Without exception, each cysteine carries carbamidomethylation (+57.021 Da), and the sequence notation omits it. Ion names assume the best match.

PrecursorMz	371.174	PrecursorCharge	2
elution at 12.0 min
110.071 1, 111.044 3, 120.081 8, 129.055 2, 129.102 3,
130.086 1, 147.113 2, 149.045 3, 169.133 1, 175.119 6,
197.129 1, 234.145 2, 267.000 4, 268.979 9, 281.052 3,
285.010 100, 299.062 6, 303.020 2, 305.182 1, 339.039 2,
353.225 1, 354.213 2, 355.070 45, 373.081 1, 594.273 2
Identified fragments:
147.113 y1 +K
234.145 y2 +S
305.182 y3 +A
594.273 y6 +SSD
129.102 y1-H2O
130.086 y1-NH3
120.081 imm(F)
Putative peptide: FSSDASK (probable, 90%)
PTMs: none | Elemental formula: C31H48N8O13 | Calculated monoisotopic mass: 740.3341 Da | Matched intensity: 8% | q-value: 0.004 | Protein match: Filamin-C (FLNC, Q14315) | Position in protein: 2631-2637

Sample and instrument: Sample source (organism): Homo sapiens. Enzyme: trypsin. Instrument: Orbitrap Fusion Lumos (fragmentation by HCD).